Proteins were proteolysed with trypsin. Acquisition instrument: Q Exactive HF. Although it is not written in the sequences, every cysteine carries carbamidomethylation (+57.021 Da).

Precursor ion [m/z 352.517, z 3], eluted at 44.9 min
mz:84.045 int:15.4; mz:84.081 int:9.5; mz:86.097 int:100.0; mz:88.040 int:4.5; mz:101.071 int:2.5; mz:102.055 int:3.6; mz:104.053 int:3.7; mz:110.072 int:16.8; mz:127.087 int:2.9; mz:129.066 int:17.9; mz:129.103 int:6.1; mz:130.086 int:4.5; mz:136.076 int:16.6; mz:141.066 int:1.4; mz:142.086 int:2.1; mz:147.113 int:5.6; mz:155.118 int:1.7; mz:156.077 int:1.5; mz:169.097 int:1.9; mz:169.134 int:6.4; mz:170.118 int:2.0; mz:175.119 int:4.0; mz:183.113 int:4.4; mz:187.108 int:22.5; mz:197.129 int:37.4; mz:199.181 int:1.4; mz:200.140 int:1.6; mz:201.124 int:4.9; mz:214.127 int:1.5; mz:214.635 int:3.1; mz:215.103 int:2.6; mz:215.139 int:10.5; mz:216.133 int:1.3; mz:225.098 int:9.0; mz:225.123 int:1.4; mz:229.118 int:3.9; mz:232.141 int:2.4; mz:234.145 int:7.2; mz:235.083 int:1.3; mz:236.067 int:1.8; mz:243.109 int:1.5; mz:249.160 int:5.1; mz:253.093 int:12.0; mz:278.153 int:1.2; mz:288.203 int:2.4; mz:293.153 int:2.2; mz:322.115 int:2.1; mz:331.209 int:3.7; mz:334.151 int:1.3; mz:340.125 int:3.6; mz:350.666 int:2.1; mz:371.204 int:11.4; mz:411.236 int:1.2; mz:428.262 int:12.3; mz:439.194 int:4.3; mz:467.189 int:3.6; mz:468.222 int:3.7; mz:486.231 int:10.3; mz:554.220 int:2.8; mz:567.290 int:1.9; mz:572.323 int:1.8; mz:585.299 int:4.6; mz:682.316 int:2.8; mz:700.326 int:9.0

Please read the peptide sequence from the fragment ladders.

The neutral mass calculated from the precursor m/z 352.517 and charge 3+ is 1054.529 Da.

y ladder, starting at 19.018 for water plus a proton, read from the C-terminus:
y1 147.113: +128.095 = K
y2 234.145: +87.032 = S
y3 371.204: +137.059 = H
y4 486.231: +115.027 = D
y5 585.299: +99.068 = V
y6 700.326: +115.027 = D
Going from the last y ion to the whole peptide (MH+): 355.21 = a gap, left open

Putting the steps together: {355.21}DVDHSK. This is not a full sequence.

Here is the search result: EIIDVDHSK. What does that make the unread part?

The gap of 355.21 is EII, calculated 355.211.
The peptide's calculated mass is 1054.529 Da.

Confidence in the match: 99%
Fragment assignments:
L/I immonium	86.097
internal DV-CO	187.108
H immonium	110.072
E-H2O immonium	84.045
internal DH	253.093
y(3)	371.204
a(2)	215.139
y(4)	486.231
K-NH3 immonium	84.081
y(6)	700.326
internal HS	225.098
y(2)	234.145
y(1)-H2O	129.103
y(1)	147.113
internal ID-CO	201.124
y(5)	585.299
y(1)-NH3	130.086
D immonium	88.040
internal VDHS	439.194
internal ID	229.118
y(4)-H2O	468.222
a(1)	102.055
internal DVDH	467.189
internal DHS	340.125
y(6)-H2O	682.316
internal DV	215.103
y(5)++	293.153
internal DHS-H2O	322.115
y(6)++	350.666
y(5)-H2O	567.290
b(2)-H2O	225.123
y(2)-H2O	216.133